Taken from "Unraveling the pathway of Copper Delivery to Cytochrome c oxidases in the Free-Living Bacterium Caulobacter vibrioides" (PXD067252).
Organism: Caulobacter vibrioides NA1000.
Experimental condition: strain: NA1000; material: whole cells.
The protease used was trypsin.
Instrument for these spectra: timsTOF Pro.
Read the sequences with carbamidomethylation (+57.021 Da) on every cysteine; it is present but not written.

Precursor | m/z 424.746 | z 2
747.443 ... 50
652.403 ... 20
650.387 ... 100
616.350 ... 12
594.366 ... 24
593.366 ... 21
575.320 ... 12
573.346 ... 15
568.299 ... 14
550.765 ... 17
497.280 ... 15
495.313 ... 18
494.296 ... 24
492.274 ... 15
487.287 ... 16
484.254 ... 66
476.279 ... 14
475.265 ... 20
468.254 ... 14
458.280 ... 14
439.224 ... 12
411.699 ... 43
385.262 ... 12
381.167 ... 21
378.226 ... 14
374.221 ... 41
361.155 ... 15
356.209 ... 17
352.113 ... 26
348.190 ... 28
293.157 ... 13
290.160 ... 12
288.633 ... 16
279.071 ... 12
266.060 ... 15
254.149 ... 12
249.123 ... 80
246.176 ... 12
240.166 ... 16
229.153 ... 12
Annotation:
229.153 y2-NH3
246.176 y2
254.149 int(PGV)
348.190 int(VTF)
374.221 y7++
476.279 y4-H2O
494.296 y4
593.366 y5
650.387 y6
747.443 y7
Candidates, best first:
- TPGVTFVK (0.99)
Formula: C40H65N9O11
Monoisotopic mass: 847.4804 Da
Share of listed intensity explained: 34%
Cleavages seen: 5 of 7
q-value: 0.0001
Protein match: Cation/multidrug efflux pump AcrB (acrB, A0A0H3CCS3)
Location: 324-331
Protein's organism: Caulobacter vibrioides
Measured neutral mass: 847.477 Da